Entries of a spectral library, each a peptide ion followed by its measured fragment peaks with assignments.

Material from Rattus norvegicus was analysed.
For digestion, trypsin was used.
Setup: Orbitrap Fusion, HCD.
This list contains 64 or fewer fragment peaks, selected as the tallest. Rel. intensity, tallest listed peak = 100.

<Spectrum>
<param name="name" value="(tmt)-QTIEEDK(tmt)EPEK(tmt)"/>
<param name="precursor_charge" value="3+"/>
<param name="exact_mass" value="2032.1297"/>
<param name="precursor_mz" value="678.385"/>
<msms>
  <Peak mz="159.133" rel_int="3"/>
  <Peak mz="173.149" rel_int="8"/>
  <Peak mz="175.119" rel_int="4"/>
  <Peak mz="175.156" rel_int="4"/>
  <Peak mz="176.159" rel_int="8"/>
  <Peak mz="186.153" rel_int="7"/>
  <Peak mz="187.144" rel_int="4"/>
  <Peak mz="188.159" rel_int="10"/>
  <Peak mz="228.134" rel_int="5"/>
  <Peak mz="230.170" rel_int="100" ion="cleaved tag"/>
  <Peak mz="230.176" rel_int="5"/>
  <Peak mz="247.196" rel_int="5"/>
  <Peak mz="248.181" rel_int="4"/>
  <Peak mz="313.244" rel_int="3"/>
  <Peak mz="330.234" rel_int="18" ion="a_1"/>
  <Peak mz="358.229" rel_int="32" ion="b_1"/>
  <Peak mz="376.276" rel_int="32" ion="y_1"/>
  <Peak mz="415.251" rel_int="4"/>
  <Peak mz="431.282" rel_int="6" ion="a_2"/>
  <Peak mz="441.267" rel_int="4" ion="b_2-H2O"/>
  <Peak mz="444.245" rel_int="3"/>
  <Peak mz="445.245" rel_int="3"/>
  <Peak mz="459.277" rel_int="25" ion="b_2"/>
  <Peak mz="487.308" rel_int="10" ion="y_2-H2O"/>
  <Peak mz="505.319" rel_int="6" ion="y_2"/>
  <Peak mz="544.366" rel_int="5" ion="a_3"/>
  <Peak mz="544.840" rel_int="31" ion="y_5++"/>
  <Peak mz="572.361" rel_int="11" ion="b_3"/>
  <Peak mz="602.372" rel_int="62" ion="y_3"/>
  <Peak mz="602.855" rel_int="3"/>
  <Peak mz="646.324" rel_int="4"/>
  <Peak mz="651.870" rel_int="5" ion="b_7++"/>
  <Peak mz="666.875" rel_int="3" ion="y_7++"/>
  <Peak mz="667.377" rel_int="3" ion="y_7++ 13C"/>
  <Peak mz="672.712" rel_int="4" ion="precursor-NH3+++"/>
  <Peak mz="701.404" rel_int="15" ion="b_4"/>
  <Peak mz="702.396" rel_int="8"/>
  <Peak mz="713.404" rel_int="7" ion="y_4-H2O"/>
  <Peak mz="716.391" rel_int="9" ion="b_8++"/>
  <Peak mz="731.411" rel_int="10" ion="y_4"/>
  <Peak mz="731.897" rel_int="4"/>
  <Peak mz="787.938" rel_int="5" ion="y_9++"/>
  <Peak mz="829.442" rel_int="3" ion="b_10++"/>
  <Peak mz="829.944" rel_int="4" ion="y_10-NH3++"/>
  <Peak mz="830.446" rel_int="8" ion="b_5"/>
  <Peak mz="838.457" rel_int="10" ion="y_10++"/>
  <Peak mz="860.421" rel_int="3"/>
  <Peak mz="893.983" rel_int="3"/>
  <Peak mz="902.492" rel_int="5"/>
  <Peak mz="929.503" rel_int="6"/>
  <Peak mz="930.002" rel_int="9"/>
  <Peak mz="930.548" rel_int="4"/>
  <Peak mz="931.548" rel_int="6"/>
  <Peak mz="933.555" rel_int="6"/>
  <Peak mz="938.012" rel_int="13"/>
  <Peak mz="938.512" rel_int="31"/>
  <Peak mz="945.474" rel_int="24" ion="b_6"/>
  <Peak mz="962.501" rel_int="6"/>
  <Peak mz="1046.568" rel_int="4"/>
  <Peak mz="1145.607" rel_int="4"/>
  <Peak mz="1147.615" rel_int="3"/>
  <Peak mz="1273.651" rel_int="3"/>
  <Peak mz="1274.649" rel_int="6"/>
  <Peak mz="1277.656" rel_int="6"/>
</msms>
</Spectrum>
Chance of being right: 0.99

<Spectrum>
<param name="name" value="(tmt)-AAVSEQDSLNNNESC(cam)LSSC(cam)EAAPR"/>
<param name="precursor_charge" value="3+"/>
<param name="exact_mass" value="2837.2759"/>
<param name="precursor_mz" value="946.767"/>
<msms>
  <Peak mz="133.043" rel_int="16" ion="imm. C(cam)"/>
  <Peak mz="138.055" rel_int="20"/>
  <Peak mz="140.082" rel_int="11"/>
  <Peak mz="158.092" rel_int="16" ion="y_1-NH3"/>
  <Peak mz="173.128" rel_int="10"/>
  <Peak mz="173.150" rel_int="11"/>
  <Peak mz="175.119" rel_int="43" ion="y_1"/>
  <Peak mz="199.072" rel_int="10"/>
  <Peak mz="212.067" rel_int="13"/>
  <Peak mz="229.093" rel_int="11" ion="internal NN"/>
  <Peak mz="230.170" rel_int="84" ion="cleaved tag"/>
  <Peak mz="244.093" rel_int="11" ion="internal QD"/>
  <Peak mz="248.070" rel_int="15" ion="internal SC(cam)"/>
  <Peak mz="248.181" rel_int="19"/>
  <Peak mz="255.145" rel_int="46" ion="y_2-NH3"/>
  <Peak mz="272.172" rel_int="85" ion="y_2"/>
  <Peak mz="301.208" rel_int="47" ion="b_1"/>
  <Peak mz="309.083" rel_int="14"/>
  <Peak mz="313.115" rel_int="11"/>
  <Peak mz="331.218" rel_int="22"/>
  <Peak mz="338.098" rel_int="11"/>
  <Peak mz="343.209" rel_int="31" ion="y_3"/>
  <Peak mz="344.250" rel_int="19" ion="a_2"/>
  <Peak mz="358.137" rel_int="10" ion="internal NNE"/>
  <Peak mz="359.214" rel_int="70"/>
  <Peak mz="361.118" rel_int="14" ion="internal C(cam)EA"/>
  <Peak mz="372.245" rel_int="73" ion="b_2"/>
  <Peak mz="376.276" rel_int="11"/>
  <Peak mz="377.113" rel_int="12" ion="internal ESC(cam)"/>
  <Peak mz="410.168" rel_int="11"/>
  <Peak mz="414.247" rel_int="36" ion="y_4"/>
  <Peak mz="443.317" rel_int="17" ion="a_3"/>
  <Peak mz="458.283" rel_int="17"/>
  <Peak mz="471.314" rel_int="100" ion="b_3"/>
  <Peak mz="530.321" rel_int="16"/>
  <Peak mz="540.335" rel_int="17" ion="b_4-H2O"/>
  <Peak mz="553.866" rel_int="10"/>
  <Peak mz="558.346" rel_int="53" ion="b_4"/>
  <Peak mz="571.367" rel_int="11"/>
  <Peak mz="572.369" rel_int="23"/>
  <Peak mz="600.356" rel_int="14"/>
  <Peak mz="601.359" rel_int="22"/>
  <Peak mz="659.394" rel_int="31" ion="a_5"/>
  <Peak mz="687.389" rel_int="56" ion="b_5"/>
  <Peak mz="700.429" rel_int="22"/>
  <Peak mz="703.318" rel_int="16" ion="y_6"/>
  <Peak mz="704.411" rel_int="16"/>
  <Peak mz="718.435" rel_int="10"/>
  <Peak mz="790.352" rel_int="28" ion="y_7"/>
  <Peak mz="815.445" rel_int="27" ion="b_6"/>
  <Peak mz="846.531" rel_int="20"/>
  <Peak mz="877.384" rel_int="59" ion="y_8"/>
  <Peak mz="930.473" rel_int="72" ion="b_7"/>
  <Peak mz="964.690" rel_int="10"/>
  <Peak mz="989.510" rel_int="17" ion="a_8"/>
  <Peak mz="990.467" rel_int="23" ion="y_9"/>
  <Peak mz="999.495" rel_int="33" ion="b_8-H2O"/>
  <Peak mz="1017.506" rel_int="33" ion="b_8"/>
  <Peak mz="1102.594" rel_int="15"/>
  <Peak mz="1150.501" rel_int="28" ion="y_10"/>
  <Peak mz="1237.532" rel_int="12" ion="y_11"/>
  <Peak mz="1332.839" rel_int="10"/>
  <Peak mz="1352.312" rel_int="11"/>
  <Peak mz="1505.568" rel_int="14"/>
</msms>
</Spectrum>
Chance of being right: 0.99

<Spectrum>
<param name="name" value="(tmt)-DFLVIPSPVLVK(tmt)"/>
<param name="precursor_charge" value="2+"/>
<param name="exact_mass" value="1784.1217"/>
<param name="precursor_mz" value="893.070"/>
<msms>
  <Peak mz="120.081" rel_int="5" ion="imm. F"/>
  <Peak mz="136.076" rel_int="4"/>
  <Peak mz="157.097" rel_int="2" ion="internal PS-CO"/>
  <Peak mz="159.091" rel_int="2"/>
  <Peak mz="167.082" rel_int="3" ion="internal PS-H2O"/>
  <Peak mz="169.133" rel_int="10" ion="internal PV-CO"/>
  <Peak mz="173.150" rel_int="4"/>
  <Peak mz="175.119" rel_int="2"/>
  <Peak mz="175.156" rel_int="3"/>
  <Peak mz="181.599" rel_int="7"/>
  <Peak mz="183.149" rel_int="4" ion="internal IP-CO"/>
  <Peak mz="185.092" rel_int="5" ion="internal PS"/>
  <Peak mz="185.165" rel_int="3"/>
  <Peak mz="186.153" rel_int="3"/>
  <Peak mz="188.160" rel_int="4"/>
  <Peak mz="197.128" rel_int="8" ion="internal PV"/>
  <Peak mz="211.144" rel_int="2" ion="internal IP"/>
  <Peak mz="213.087" rel_int="2"/>
  <Peak mz="230.170" rel_int="50" ion="cleaved tag"/>
  <Peak mz="240.135" rel_int="2"/>
  <Peak mz="248.181" rel_int="20"/>
  <Peak mz="248.188" rel_int="2"/>
  <Peak mz="261.159" rel_int="3" ion="internal FL"/>
  <Peak mz="264.134" rel_int="6"/>
  <Peak mz="273.212" rel_int="6"/>
  <Peak mz="284.160" rel_int="4" ion="internal SPV"/>
  <Peak mz="310.212" rel_int="9" ion="internal VIP"/>
  <Peak mz="345.197" rel_int="41" ion="b_1"/>
  <Peak mz="365.239" rel_int="3"/>
  <Peak mz="376.187" rel_int="3"/>
  <Peak mz="376.276" rel_int="49" ion="y_1"/>
  <Peak mz="381.214" rel_int="11" ion="internal PSPV"/>
  <Peak mz="409.281" rel_int="5" ion="internal PVLV"/>
  <Peak mz="464.271" rel_int="21" ion="a_2"/>
  <Peak mz="466.303" rel_int="2"/>
  <Peak mz="475.344" rel_int="24" ion="y_2"/>
  <Peak mz="491.283" rel_int="3"/>
  <Peak mz="492.266" rel_int="62" ion="b_2"/>
  <Peak mz="494.297" rel_int="13" ion="internal PSPVL"/>
  <Peak mz="529.317" rel_int="3"/>
  <Peak mz="577.355" rel_int="25" ion="a_3"/>
  <Peak mz="588.429" rel_int="25" ion="y_3"/>
  <Peak mz="594.370" rel_int="2"/>
  <Peak mz="604.368" rel_int="2"/>
  <Peak mz="605.350" rel_int="100" ion="b_3"/>
  <Peak mz="626.424" rel_int="2"/>
  <Peak mz="676.423" rel_int="13" ion="a_4"/>
  <Peak mz="698.731" rel_int="2"/>
  <Peak mz="703.434" rel_int="3"/>
  <Peak mz="704.418" rel_int="77" ion="b_4"/>
  <Peak mz="716.225" rel_int="2"/>
  <Peak mz="740.477" rel_int="2"/>
  <Peak mz="784.550" rel_int="18" ion="y_5"/>
  <Peak mz="789.506" rel_int="4" ion="a_5"/>
  <Peak mz="817.502" rel_int="23" ion="b_5"/>
  <Peak mz="871.579" rel_int="7" ion="y_6"/>
  <Peak mz="882.567" rel_int="2"/>
  <Peak mz="968.635" rel_int="23" ion="y_7"/>
  <Peak mz="969.637" rel_int="34"/>
  <Peak mz="1001.585" rel_int="3" ion="b_7"/>
  <Peak mz="1081.716" rel_int="5" ion="y_8"/>
  <Peak mz="1082.720" rel_int="5" ion="y_8 13C"/>
  <Peak mz="1505.508" rel_int="3"/>
  <Peak mz="1726.303" rel_int="2"/>
</msms>
</Spectrum>
Chance of being right: 0.99

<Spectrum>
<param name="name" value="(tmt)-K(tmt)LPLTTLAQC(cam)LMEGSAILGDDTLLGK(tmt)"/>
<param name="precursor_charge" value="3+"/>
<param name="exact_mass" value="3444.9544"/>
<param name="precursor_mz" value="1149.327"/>
<msms>
  <Peak mz="181.599" rel_int="12"/>
  <Peak mz="200.103" rel_int="7" ion="internal AQ"/>
  <Peak mz="230.170" rel_int="53" ion="cleaved tag"/>
  <Peak mz="230.178" rel_int="6"/>
  <Peak mz="246.127" rel_int="12" ion="internal C(cam)L-CO"/>
  <Peak mz="256.092" rel_int="6"/>
  <Peak mz="272.070" rel_int="7"/>
  <Peak mz="274.122" rel_int="7" ion="internal C(cam)L"/>
  <Peak mz="289.097" rel_int="6" ion="internal QC(cam)"/>
  <Peak mz="294.218" rel_int="7" ion="b_1++"/>
  <Peak mz="327.130" rel_int="6"/>
  <Peak mz="336.762" rel_int="12"/>
  <Peak mz="350.759" rel_int="18" ion="b_2++"/>
  <Peak mz="360.133" rel_int="8" ion="internal AQC(cam)"/>
  <Peak mz="376.276" rel_int="25" ion="y_1"/>
  <Peak mz="385.155" rel_int="7"/>
  <Peak mz="433.297" rel_int="58" ion="y_2"/>
  <Peak mz="441.831" rel_int="13"/>
  <Peak mz="455.828" rel_int="32" ion="b_4++"/>
  <Peak mz="484.204" rel_int="6"/>
  <Peak mz="492.355" rel_int="12"/>
  <Peak mz="497.348" rel_int="8" ion="b_5-H2O++"/>
  <Peak mz="506.352" rel_int="50" ion="b_5++"/>
  <Peak mz="534.863" rel_int="15"/>
  <Peak mz="542.878" rel_int="19"/>
  <Peak mz="546.381" rel_int="31" ion="y_3"/>
  <Peak mz="547.870" rel_int="42" ion="b_6-H2O++"/>
  <Peak mz="556.876" rel_int="100" ion="b_6++"/>
  <Peak mz="559.434" rel_int="8" ion="a_1"/>
  <Peak mz="587.428" rel_int="56" ion="b_1"/>
  <Peak mz="591.406" rel_int="6"/>
  <Peak mz="599.420" rel_int="22"/>
  <Peak mz="604.413" rel_int="27" ion="b_7-H2O++"/>
  <Peak mz="613.418" rel_int="64" ion="b_7++"/>
  <Peak mz="648.937" rel_int="70" ion="b_8++"/>
  <Peak mz="657.449" rel_int="25"/>
  <Peak mz="659.465" rel_int="18" ion="y_4"/>
  <Peak mz="672.517" rel_int="10" ion="a_2"/>
  <Peak mz="698.969" rel_int="7"/>
  <Peak mz="700.512" rel_int="38" ion="b_2"/>
  <Peak mz="712.966" rel_int="56" ion="b_9++"/>
  <Peak mz="721.479" rel_int="8"/>
  <Peak mz="725.482" rel_int="6"/>
  <Peak mz="747.477" rel_int="30"/>
  <Peak mz="760.512" rel_int="14" ion="y_5"/>
  <Peak mz="770.472" rel_int="6"/>
  <Peak mz="778.982" rel_int="15"/>
  <Peak mz="792.981" rel_int="15" ion="b_10++"/>
  <Peak mz="875.540" rel_int="15" ion="y_6"/>
  <Peak mz="910.649" rel_int="17" ion="b_4"/>
  <Peak mz="990.571" rel_int="6" ion="y_7"/>
  <Peak mz="1011.695" rel_int="8" ion="b_5"/>
  <Peak mz="1047.588" rel_int="31" ion="y_8"/>
  <Peak mz="1094.734" rel_int="7" ion="b_6-H2O"/>
  <Peak mz="1095.665" rel_int="7"/>
  <Peak mz="1097.646" rel_int="10"/>
  <Peak mz="1099.623" rel_int="7"/>
  <Peak mz="1112.744" rel_int="15" ion="b_6"/>
  <Peak mz="1160.673" rel_int="14" ion="y_9"/>
  <Peak mz="1197.829" rel_int="8" ion="a_7"/>
  <Peak mz="1225.828" rel_int="11" ion="b_7"/>
  <Peak mz="1296.864" rel_int="16" ion="b_8"/>
  <Peak mz="1424.916" rel_int="10" ion="b_9"/>
  <Peak mz="1506.129" rel_int="6"/>
</msms>
</Spectrum>
Chance of being right: 0.99

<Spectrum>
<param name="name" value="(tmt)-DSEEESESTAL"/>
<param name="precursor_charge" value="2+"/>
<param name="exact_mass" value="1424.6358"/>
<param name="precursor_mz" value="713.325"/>
<msms>
  <Peak mz="125.071" rel_int="5"/>
  <Peak mz="132.101" rel_int="7" ion="y_1"/>
  <Peak mz="145.097" rel_int="8" ion="internal TA-CO"/>
  <Peak mz="153.065" rel_int="7"/>
  <Peak mz="157.133" rel_int="3"/>
  <Peak mz="171.076" rel_int="21" ion="internal ST-H2O"/>
  <Peak mz="173.092" rel_int="6" ion="internal TA"/>
  <Peak mz="175.119" rel_int="3"/>
  <Peak mz="181.060" rel_int="17"/>
  <Peak mz="189.087" rel_int="8" ion="internal ST"/>
  <Peak mz="196.108" rel_int="4"/>
  <Peak mz="199.071" rel_int="22" ion="internal SE-H2O"/>
  <Peak mz="203.139" rel_int="11" ion="y_2"/>
  <Peak mz="217.081" rel_int="16" ion="internal SE"/>
  <Peak mz="230.170" rel_int="11" ion="cleaved tag"/>
  <Peak mz="241.081" rel_int="8" ion="internal EE-H2O"/>
  <Peak mz="242.113" rel_int="6"/>
  <Peak mz="248.180" rel_int="6"/>
  <Peak mz="259.092" rel_int="5" ion="internal EE"/>
  <Peak mz="264.097" rel_int="5"/>
  <Peak mz="268.092" rel_int="3"/>
  <Peak mz="282.108" rel_int="3"/>
  <Peak mz="286.103" rel_int="11"/>
  <Peak mz="288.203" rel_int="6"/>
  <Peak mz="300.119" rel_int="2"/>
  <Peak mz="310.103" rel_int="6"/>
  <Peak mz="327.650" rel_int="2"/>
  <Peak mz="328.113" rel_int="4"/>
  <Peak mz="345.197" rel_int="14" ion="b_1"/>
  <Peak mz="345.661" rel_int="2"/>
  <Peak mz="369.140" rel_int="2"/>
  <Peak mz="369.169" rel_int="3"/>
  <Peak mz="383.166" rel_int="3"/>
  <Peak mz="404.234" rel_int="4" ion="a_2"/>
  <Peak mz="421.690" rel_int="2"/>
  <Peak mz="430.696" rel_int="4"/>
  <Peak mz="432.229" rel_int="13" ion="b_2"/>
  <Peak mz="435.687" rel_int="2"/>
  <Peak mz="444.693" rel_int="5"/>
  <Peak mz="453.698" rel_int="3"/>
  <Peak mz="509.214" rel_int="6"/>
  <Peak mz="533.277" rel_int="9" ion="a_3"/>
  <Peak mz="543.261" rel_int="4" ion="b_3-H2O"/>
  <Peak mz="561.272" rel_int="59" ion="b_3"/>
  <Peak mz="659.321" rel_int="6"/>
  <Peak mz="662.320" rel_int="19" ion="a_4"/>
  <Peak mz="672.305" rel_int="6" ion="b_4-H2O"/>
  <Peak mz="690.315" rel_int="88" ion="b_4"/>
  <Peak mz="791.363" rel_int="25" ion="a_5"/>
  <Peak mz="801.346" rel_int="7" ion="b_5-H2O"/>
  <Peak mz="819.358" rel_int="100" ion="b_5"/>
  <Peak mz="870.368" rel_int="5"/>
  <Peak mz="878.394" rel_int="11" ion="a_6"/>
  <Peak mz="888.379" rel_int="53" ion="b_6-H2O"/>
  <Peak mz="906.390" rel_int="49" ion="b_6"/>
  <Peak mz="989.427" rel_int="5"/>
  <Peak mz="1007.438" rel_int="15" ion="a_7"/>
  <Peak mz="1017.422" rel_int="7" ion="b_7-H2O"/>
  <Peak mz="1035.433" rel_int="29" ion="b_7"/>
  <Peak mz="1094.468" rel_int="4" ion="a_8"/>
  <Peak mz="1104.454" rel_int="20" ion="b_8-H2O"/>
  <Peak mz="1122.465" rel_int="6" ion="b_8"/>
  <Peak mz="1187.490" rel_int="3"/>
  <Peak mz="1205.503" rel_int="6" ion="b_9-H2O"/>
</msms>
</Spectrum>
Chance of being right: 0.99